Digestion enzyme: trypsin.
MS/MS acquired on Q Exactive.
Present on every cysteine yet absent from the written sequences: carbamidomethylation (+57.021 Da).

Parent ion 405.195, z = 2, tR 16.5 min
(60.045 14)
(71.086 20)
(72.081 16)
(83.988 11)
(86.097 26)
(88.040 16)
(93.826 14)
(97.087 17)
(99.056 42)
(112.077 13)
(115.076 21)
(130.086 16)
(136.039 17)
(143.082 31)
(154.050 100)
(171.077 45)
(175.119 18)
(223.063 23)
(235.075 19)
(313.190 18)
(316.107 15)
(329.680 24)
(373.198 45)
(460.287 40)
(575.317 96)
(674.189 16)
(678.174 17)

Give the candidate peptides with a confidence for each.
SM[Oxidation]DATLR (confidence 95%)

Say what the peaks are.
60.045 is a1; 86.097 is imm(L/I); 88.040 is imm(D); 171.077 is b2-CH4SO; 175.119 is y1; 235.075 is b2; 373.198 is parent-CH4SO++; 460.287 is y4; 575.317 is y5

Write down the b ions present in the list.
b2.

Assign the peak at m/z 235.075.
The ion b2 accounts for m/z 235.075: the first 2 residues (SM), charge 1+.

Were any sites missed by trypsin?
There are none.

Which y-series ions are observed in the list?
y1, y4 and y5.